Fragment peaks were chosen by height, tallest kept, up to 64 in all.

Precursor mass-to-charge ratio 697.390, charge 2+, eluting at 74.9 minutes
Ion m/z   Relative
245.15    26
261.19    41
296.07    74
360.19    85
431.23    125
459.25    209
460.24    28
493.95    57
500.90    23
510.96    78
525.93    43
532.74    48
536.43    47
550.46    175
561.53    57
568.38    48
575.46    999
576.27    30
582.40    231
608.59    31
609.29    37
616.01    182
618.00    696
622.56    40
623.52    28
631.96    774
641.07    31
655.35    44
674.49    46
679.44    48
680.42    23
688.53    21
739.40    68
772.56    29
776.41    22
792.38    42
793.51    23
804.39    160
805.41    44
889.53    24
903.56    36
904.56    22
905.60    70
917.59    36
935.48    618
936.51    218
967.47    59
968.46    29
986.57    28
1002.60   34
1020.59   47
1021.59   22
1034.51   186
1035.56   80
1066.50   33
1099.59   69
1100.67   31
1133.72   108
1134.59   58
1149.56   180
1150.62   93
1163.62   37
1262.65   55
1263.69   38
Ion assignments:
245.15	y2 +II
739.40	y6
935.48	y8 +PV
1034.51	y9 +V
1133.72	y10 +V
616.01	y11(2+) +P
261.19	b2 +YP
360.19	b3 +V
459.25	b4 +V
655.35	b6 +PV
792.38	b7 +H
905.60	b8 +L
1020.59	b9 +D
1149.56	b10 +E
575.46	b10(2+)
1262.65	b11 +I
631.96	b11(2+)
917.59	y8-H2O
1002.60	b9-H2O
431.23	a4
460.24	b4 M+1
793.51	b7 M+1
936.51	y8 M+1
1021.59	b9 M+1
1035.56	y9 M+1
1134.59	y10 M+1
1150.62	b10 M+1
1263.69	b11 M+1
Hits:
- YPVVPVHLDEII: 0.99
Chemical formula: C67H104N14O18
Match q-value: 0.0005
Order not fixed by the main ion series: P5-V6

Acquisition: Digested with trypsin. Acquisition details: instrument LTQ Orbitrap Velos, fragmentation CID. Fragment m/z values are accurate only to about 0.5.